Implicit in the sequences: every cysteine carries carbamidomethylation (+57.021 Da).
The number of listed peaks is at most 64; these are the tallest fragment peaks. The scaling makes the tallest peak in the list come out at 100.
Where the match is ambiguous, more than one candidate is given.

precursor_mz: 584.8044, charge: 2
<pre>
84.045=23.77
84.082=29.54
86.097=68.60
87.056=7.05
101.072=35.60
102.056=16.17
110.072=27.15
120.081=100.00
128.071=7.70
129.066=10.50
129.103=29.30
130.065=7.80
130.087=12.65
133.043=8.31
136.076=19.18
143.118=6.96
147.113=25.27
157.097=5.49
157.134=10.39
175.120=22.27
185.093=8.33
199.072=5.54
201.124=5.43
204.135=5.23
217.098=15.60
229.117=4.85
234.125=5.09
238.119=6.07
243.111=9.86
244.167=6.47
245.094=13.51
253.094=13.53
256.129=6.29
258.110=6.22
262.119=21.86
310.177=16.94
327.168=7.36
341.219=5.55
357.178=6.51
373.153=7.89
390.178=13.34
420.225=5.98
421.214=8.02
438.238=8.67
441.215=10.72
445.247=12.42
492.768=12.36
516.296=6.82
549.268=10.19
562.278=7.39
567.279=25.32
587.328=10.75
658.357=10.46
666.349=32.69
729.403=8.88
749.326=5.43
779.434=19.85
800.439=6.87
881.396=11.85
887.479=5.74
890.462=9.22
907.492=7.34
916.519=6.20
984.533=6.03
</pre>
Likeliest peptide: FNQLVEQYK
How sure: 99%
Next best: none
Precursor mass error: +1.6 ppm
Matched intensity: 67%
Bonds covered: 7 of 8
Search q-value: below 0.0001
Taxon: Homo sapiens
Observed mass: 1167.594 Da
Identified fragments:
84.045,immonium E-H2O
84.082,immonium K-NH3
86.097,immonium L/I
87.056,immonium N
101.072,immonium Q
102.056,immonium E
120.081,immonium F
129.103,y1-H2O
130.087,y1-NH3
136.076,immonium Y
147.113,y1
234.125,a2
243.111,int(NQ)
245.094,b2-NH3
258.110,int(EQ)
262.119,b2
310.177,y2
341.219,int(QLV)
357.178,int(VEQ)
373.153,b3-NH3
390.178,b3
420.225,y3-H2O
421.214,y3-NH3
438.238,y3
445.247,y7-H2O^2
549.268,y4-H2O
567.279,y4
666.349,y5
779.434,y6
890.462,y7-NH3
907.492,y7

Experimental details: The specimen is from Homo sapiens. Sample conditions: time: 7 h; method: label-free. Proteins were digested with trypsin. Fragmentation was carried out by HCD.